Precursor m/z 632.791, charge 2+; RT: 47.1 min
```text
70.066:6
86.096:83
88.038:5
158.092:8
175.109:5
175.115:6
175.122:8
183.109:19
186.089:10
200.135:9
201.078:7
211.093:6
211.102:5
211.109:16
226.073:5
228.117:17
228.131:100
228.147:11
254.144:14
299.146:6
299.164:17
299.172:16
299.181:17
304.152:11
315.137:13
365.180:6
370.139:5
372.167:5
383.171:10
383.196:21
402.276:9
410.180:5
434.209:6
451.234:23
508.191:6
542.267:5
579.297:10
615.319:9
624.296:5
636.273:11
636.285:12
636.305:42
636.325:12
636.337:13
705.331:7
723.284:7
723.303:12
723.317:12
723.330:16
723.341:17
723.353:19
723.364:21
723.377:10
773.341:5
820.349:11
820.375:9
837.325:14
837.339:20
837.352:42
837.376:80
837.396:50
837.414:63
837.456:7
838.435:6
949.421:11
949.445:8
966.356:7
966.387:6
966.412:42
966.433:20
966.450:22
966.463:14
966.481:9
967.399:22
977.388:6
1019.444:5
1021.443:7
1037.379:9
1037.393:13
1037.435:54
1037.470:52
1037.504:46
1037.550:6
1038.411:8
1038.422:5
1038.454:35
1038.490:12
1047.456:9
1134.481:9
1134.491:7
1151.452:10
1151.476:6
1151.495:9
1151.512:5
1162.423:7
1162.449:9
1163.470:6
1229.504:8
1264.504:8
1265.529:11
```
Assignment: LNAENSGQFER
Confidence: high, 99%
PTMs: none; Molecular formula: C52H81N17O20; Matched intensity: 36%; Bond coverage: 10 of 10; From protein: Iron-regulated ABC transporter membrane component SufB (Lreu_0895, A5VJY4); Observed mass: 1263.567 Da
Annotation:
mz,ion
86.096,imm. L/I
158.092,y(1)-NH3
175.122,y(1)
200.135,a(2)
211.109,b(2)-NH3
228.131,b(2)
299.172,b(3)
304.152,y(2)
315.137,internal-NAE
410.180,y(7)-H2O^2
434.209,y(3)-NH3
451.234,y(3)
542.267,b(5)
579.297,y(4)
624.296,prec-NH3^2
636.305,y(5)
705.331,y(6)-H2O
723.341,y(6)
820.349,y(7)-NH3
837.376,y(7)
949.421,y(8)-NH3
966.433,y(8)
1019.444,y(9)-H2O
1037.470,y(9)
1134.481,y(10)-NH3
1151.512,y(10)

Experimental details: Enzyme used for proteolysis: trypsin. MS/MS acquired on TripleTOF 5600.